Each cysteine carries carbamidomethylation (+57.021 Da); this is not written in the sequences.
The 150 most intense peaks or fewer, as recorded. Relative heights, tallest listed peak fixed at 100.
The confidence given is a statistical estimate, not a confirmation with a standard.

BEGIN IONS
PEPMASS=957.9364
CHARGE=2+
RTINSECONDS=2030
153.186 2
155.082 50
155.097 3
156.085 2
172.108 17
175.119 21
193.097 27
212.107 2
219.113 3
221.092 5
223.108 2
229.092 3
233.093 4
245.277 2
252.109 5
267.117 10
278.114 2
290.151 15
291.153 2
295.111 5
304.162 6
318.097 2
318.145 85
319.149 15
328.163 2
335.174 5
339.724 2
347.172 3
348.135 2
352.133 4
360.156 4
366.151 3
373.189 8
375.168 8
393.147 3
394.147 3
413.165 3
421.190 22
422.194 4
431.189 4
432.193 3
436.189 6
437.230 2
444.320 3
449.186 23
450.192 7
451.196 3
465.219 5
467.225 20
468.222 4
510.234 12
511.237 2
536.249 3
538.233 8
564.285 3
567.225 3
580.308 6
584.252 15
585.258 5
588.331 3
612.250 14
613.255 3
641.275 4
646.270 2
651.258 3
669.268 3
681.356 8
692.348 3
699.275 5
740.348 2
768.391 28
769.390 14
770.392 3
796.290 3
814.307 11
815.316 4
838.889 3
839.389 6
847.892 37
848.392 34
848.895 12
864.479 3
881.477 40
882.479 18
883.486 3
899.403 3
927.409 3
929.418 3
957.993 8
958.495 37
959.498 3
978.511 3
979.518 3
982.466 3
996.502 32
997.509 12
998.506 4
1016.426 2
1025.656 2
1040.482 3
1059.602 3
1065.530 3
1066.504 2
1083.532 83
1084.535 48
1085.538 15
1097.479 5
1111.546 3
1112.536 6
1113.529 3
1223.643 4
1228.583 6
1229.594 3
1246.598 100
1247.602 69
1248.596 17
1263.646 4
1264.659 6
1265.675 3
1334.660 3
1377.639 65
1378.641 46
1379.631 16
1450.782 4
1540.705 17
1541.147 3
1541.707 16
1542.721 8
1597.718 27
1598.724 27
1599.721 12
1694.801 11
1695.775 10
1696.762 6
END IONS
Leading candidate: GYPGYMYSDLSTIYER (very high, 99%)
Monoisotopic mass: 1913.8506 Da
Error: +4.0 ppm
Explained intensity: 76%
Precursor neutral mass: 1913.858 Da
Fragment matches: y1+ (175.119), y2+ (304.162), y3+ (467.225), y4+ (580.308), y5+ (681.356), y6+ (768.391), y7+ (881.477), y8+ (996.502), y9+ (1083.532), y10+ (1246.598), y11+ (1377.639), y12+ (1540.705), y13+ (1597.718), y14++ (847.892), y15++ (929.418), b2+ (221.092), b3+ (318.145), b4+ (375.168), b5+ (538.233), b6+ (669.268), y9-H2O+ (1065.530), y9-NH3+ (1066.504), y10-H2O+ (1228.583), y14-H2O++ (838.889), b6-H2O+ (651.258), a2+ (193.097), a3+ (290.151), a4+ (347.172), a5+ (510.234), a6+ (641.275), internal-PG (155.082), internal-YM-CO (267.117), internal-YM (295.111), internal-GYM (352.133), internal-PGYM (449.186), internal-PGYMY (612.250), internal-PG M+1 (156.085), a3+ M+1 (291.153), b3+ M+1 (319.149), internal-PGYM M+1 (450.192), internal-PGYM M+2 (451.196), a5+ M+1 (511.237), internal-PGYMY M+1 (613.255), y6+ M+1 (769.390), y6+ M+2 (770.392), y14-H2O++ M+1 (839.389), y14++ M+1 (848.392), y14++ M+2 (848.895), y7+ M+1 (882.479), y7+ M+2 (883.486), y8+ M+1 (997.509), y8+ M+2 (998.506), y9+ M+1 (1084.535), y9+ M+2 (1085.538), y10-H2O+ M+1 (1229.594), y10+ M+1 (1247.602), y10+ M+2 (1248.596), y11+ M+1 (1378.641), y12+ M+1 (1541.707), y12+ M+2 (1542.721), y13+ M+1 (1598.724), y13+ M+2 (1599.721)

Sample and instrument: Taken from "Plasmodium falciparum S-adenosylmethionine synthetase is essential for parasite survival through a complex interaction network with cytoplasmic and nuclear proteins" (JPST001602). Sample conditions: organism: Plasmodium falciparum; strain: NF54; extract: streptavidin pull-down of biotinylated proteins; method: nanoLC-MS/MS Orbitrap Exploris 480 DDA positive mode. Enzyme used for proteolysis: trypsin. Fragment ions were generated by HCD.